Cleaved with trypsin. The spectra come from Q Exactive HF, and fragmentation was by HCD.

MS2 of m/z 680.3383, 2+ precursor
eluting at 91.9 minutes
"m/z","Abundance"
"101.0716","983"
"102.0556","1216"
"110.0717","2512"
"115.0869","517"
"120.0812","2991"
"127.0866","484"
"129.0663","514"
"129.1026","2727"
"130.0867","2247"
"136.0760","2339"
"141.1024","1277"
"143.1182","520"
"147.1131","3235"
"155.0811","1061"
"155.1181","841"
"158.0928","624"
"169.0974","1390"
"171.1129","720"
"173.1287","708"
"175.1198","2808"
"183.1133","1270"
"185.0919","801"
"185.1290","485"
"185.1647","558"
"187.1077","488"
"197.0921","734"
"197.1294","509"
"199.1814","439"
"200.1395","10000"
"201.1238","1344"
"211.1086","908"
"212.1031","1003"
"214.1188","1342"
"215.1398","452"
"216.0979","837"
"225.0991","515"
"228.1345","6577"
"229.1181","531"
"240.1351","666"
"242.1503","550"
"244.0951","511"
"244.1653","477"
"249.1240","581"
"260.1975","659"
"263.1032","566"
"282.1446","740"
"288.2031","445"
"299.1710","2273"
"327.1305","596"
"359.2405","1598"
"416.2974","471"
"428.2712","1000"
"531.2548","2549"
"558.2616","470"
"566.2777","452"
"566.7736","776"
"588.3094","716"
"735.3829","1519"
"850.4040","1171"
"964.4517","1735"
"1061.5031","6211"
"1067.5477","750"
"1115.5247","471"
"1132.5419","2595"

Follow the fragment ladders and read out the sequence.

Converting the precursor at m/z 680.3383 (2+) to neutral mass gives 1358.662 Da.

y series read C-terminus first; origin at water plus a proton (19.018):
y1 175.1198: +156.1020 = R
y2 288.2031: +113.0833 = L/I
y3 359.2405: +71.0374 = A
y5 588.3094: +229.0689 = a gap that could be D + N
y6 735.3829: +147.0735 = F
y7 850.4040: +115.0211 = D
y8 964.4517: +114.0477 = N
y9 1061.5031: +97.0514 = P
y10 1132.5419: +71.0388 = A
Delta mass, final y ion to intact peptide (MH+): 227.13 = a gap that could be A + R, or L/I + N, or Q + V

b series (read from the N-terminus; start 1.007, a proton):
b2 228.1345: +227.1272 = a gap that could be A + R, or L/I + N, or Q + V
b3 299.1710: +71.0365 = A

Sequence with mass gaps: {227.1272}APNDF{229.0689}ALR. L is written for L/I.

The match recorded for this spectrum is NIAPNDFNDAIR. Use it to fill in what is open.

NI weighs 227.127, for the gap of 227.1272.
ND weighs 229.070, for the gap of 229.0689.
Peptide mass: 1358.658 Da (calculated).

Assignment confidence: near certain
Annotated peaks: 175.12 y1; 288.20 y2; 359.24 y3; 588.31 y5; 735.38 y6; 850.40 y7; 964.45 y8; 1061.50 y9; 531.25 y9^2; 1132.54 y10; 566.77 y10^2; 228.13 b2; 299.17 b3; 158.09 y1-NH3; 1115.52 y10-NH3; 558.26 y10-NH3^2; 211.11 b2-NH3; 282.14 b3-NH3; 200.14 a2; 141.10 internal AP-CO; 169.10 internal AP; 185.13 internal IA; 212.10 internal PN; 263.10 internal DF; 327.13 internal PND; 120.08 F immonium